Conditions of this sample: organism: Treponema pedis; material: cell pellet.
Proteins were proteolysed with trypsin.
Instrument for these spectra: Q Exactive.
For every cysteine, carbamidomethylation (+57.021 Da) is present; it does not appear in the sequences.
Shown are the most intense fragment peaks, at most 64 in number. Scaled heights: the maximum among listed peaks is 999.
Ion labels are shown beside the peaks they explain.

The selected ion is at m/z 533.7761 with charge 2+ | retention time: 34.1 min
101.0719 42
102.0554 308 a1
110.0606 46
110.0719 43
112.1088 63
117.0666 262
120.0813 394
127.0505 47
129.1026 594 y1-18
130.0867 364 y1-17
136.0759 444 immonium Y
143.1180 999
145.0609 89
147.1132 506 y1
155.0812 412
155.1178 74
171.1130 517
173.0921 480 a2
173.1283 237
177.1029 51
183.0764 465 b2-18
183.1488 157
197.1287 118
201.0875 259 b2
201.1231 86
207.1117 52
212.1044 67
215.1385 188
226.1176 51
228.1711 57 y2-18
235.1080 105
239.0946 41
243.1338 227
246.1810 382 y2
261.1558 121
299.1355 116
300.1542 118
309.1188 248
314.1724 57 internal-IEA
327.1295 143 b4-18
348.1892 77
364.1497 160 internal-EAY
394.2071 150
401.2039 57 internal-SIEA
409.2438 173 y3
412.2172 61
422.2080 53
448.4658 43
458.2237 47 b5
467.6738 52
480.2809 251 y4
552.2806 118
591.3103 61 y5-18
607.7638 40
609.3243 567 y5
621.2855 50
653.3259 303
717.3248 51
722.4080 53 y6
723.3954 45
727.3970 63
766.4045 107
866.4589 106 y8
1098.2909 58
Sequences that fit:
#1 EAGSIEAYVK, near certain
Modified residues: none
Molecular formula: C47H75N11O17
Backbone bonds with an ion: 7 of 9
Protein: LOR/SDH bifunctional protein (TPE_0505, S6A2V6)
Residues: 229-238
Stretches of unproven order: E1-A2, G3-S4